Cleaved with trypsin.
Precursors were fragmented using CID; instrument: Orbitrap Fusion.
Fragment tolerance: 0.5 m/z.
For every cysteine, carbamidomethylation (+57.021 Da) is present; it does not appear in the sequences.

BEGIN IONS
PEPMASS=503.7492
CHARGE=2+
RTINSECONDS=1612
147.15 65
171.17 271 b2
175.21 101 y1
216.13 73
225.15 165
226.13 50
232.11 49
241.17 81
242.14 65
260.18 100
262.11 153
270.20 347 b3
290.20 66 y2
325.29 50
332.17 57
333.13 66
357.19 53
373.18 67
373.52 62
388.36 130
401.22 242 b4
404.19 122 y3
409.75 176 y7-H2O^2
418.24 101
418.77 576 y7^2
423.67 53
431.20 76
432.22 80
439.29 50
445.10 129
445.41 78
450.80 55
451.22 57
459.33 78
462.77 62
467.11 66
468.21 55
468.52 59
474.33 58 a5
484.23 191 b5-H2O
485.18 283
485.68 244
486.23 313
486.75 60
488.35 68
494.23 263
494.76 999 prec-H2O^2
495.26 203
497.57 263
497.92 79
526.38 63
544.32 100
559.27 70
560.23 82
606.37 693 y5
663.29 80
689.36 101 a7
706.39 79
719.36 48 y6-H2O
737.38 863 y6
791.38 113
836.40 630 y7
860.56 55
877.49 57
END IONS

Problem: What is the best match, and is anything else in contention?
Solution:
- VAVMTTNDR (0.99)

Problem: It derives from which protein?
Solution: Redoxin domain-containing protein (AB1Y20_017343, A0AB34JK80), residues 164 to 172.